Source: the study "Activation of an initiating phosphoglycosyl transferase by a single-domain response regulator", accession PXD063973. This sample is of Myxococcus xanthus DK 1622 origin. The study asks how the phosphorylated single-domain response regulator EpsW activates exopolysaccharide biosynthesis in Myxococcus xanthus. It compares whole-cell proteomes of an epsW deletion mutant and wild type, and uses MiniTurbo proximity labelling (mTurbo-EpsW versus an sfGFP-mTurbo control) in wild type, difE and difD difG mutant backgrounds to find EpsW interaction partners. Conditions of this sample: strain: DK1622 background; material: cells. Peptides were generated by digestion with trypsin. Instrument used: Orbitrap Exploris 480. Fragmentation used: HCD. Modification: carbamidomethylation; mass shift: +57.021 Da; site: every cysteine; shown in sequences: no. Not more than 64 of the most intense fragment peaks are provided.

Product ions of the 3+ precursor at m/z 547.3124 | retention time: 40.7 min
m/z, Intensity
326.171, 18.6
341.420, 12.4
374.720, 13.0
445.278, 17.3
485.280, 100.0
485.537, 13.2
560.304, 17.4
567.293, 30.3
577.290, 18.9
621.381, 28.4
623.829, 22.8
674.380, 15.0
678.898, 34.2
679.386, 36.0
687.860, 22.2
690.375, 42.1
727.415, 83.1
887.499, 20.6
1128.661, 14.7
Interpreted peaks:
m/z 445.278: y5
m/z 560.304: y6
m/z 887.499: y9
m/z 1128.661: y11
m/z 621.381: y12++
m/z 678.898: y13++
m/z 727.415: y14++
m/z 485.280: y14+++
m/z 326.171: int(PDI)
Top candidate: SVPDILKDVLDAAGVK
ID confidence: 90%
Elemental formula: C73H126N18O24 | Precursor error: -2.4 ppm | Bond coverage: 7 of 15 | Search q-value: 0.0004 | Protein's organism: Myxococcus xanthus | Neutral mass: 1638.915 Da